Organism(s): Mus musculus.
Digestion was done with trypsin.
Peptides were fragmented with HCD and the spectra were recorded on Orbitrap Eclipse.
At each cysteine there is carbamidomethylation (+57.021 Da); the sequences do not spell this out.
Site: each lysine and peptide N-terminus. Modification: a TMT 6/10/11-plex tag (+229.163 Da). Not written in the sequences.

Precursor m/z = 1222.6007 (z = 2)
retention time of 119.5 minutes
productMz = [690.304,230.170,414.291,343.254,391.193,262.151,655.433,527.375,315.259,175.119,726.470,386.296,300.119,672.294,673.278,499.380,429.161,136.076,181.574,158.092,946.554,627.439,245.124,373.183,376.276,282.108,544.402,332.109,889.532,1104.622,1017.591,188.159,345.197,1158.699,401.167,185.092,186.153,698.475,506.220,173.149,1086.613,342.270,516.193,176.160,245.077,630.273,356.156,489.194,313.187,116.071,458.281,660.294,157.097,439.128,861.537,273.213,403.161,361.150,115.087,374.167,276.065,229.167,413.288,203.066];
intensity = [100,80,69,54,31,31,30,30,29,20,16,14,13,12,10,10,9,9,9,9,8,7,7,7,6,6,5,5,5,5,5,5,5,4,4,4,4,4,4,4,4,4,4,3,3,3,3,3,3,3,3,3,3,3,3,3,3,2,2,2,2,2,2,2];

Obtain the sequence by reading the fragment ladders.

In neutral form, the 2+ precursor at m/z 1222.6007 has a mass of 2443.187 Da.

y fragments, read from the C-terminus, starting with one water and one proton (19.018):
y1 175.119: +156.101 = R
y2 262.151: +87.032 = S
y3 391.193: +129.042 = E
y4 506.220: +115.027 = D
y6 690.304: +184.084 = a gap consistent with P + S
End of the y ladder to MH+: 1753.89 = a gap of unknown composition

Series: b; read from: N-terminus; start: a proton (1.007):
b1 343.254: +342.247 = L/I with the terminal +229.16
b2 414.291: +71.037 = A
b3 527.375: +113.084 = L/I
b4 655.433: +128.058 = Q
b5 726.470: +71.037 = A
b6 889.532: +163.062 = Y
b7 946.554: +57.022 = G
b8 1017.591: +71.037 = A
b9 1104.622: +87.031 = S

b 1104.622 plus y 690.304 differs from the neutral mass plus two protons by 650.28 = a gap of unknown composition

From these steps alone: LALQAYGAS<650.28><184.084>DESR. Any L could be I.

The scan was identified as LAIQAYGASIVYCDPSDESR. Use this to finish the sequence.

Gap 650.28 -> IVYC(cam)D (650.273)
Gap 184.084 -> PS (184.085)
The whole peptide comes to 2443.189 Da, against 2443.187 measured.

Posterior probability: 99%
Interpreted peaks: imm Y (136.08), internal PS-CO (157.10), y(1)-NH3 (158.09), y(1) (175.12), internal PS (185.09), internal SD (203.07), whole tag (230.17), internal DE (245.08), y(2)-NH3 (245.12), y(2) (262.15), internal CD (276.07), internal DPS-H2O (282.11), internal DPS (300.12), internal AIQ (313.19), a(1) (315.26), internal SDE (332.11), b(1) (343.25), y(3)-H2O (373.18), y(3)-NH3 (374.17), a(2) (386.30), y(3) (391.19), b(2) (414.29), internal PSDE (429.16), internal YCD (439.13), y(4)-NH3 (489.19), a(3) (499.38), y(4) (506.22), internal PSDES (516.19), b(3) (527.38), a(4) (627.44), b(4) (655.43), y(6)-H2O (672.29), y(6)-NH3 (673.28), y(6) (690.30), a(5) (698.48), b(5) (726.47), a(6) (861.54), b(6) (889.53), b(7) (946.55), b(8) (1017.59), b(9)-H2O (1086.61), b(9) (1104.62)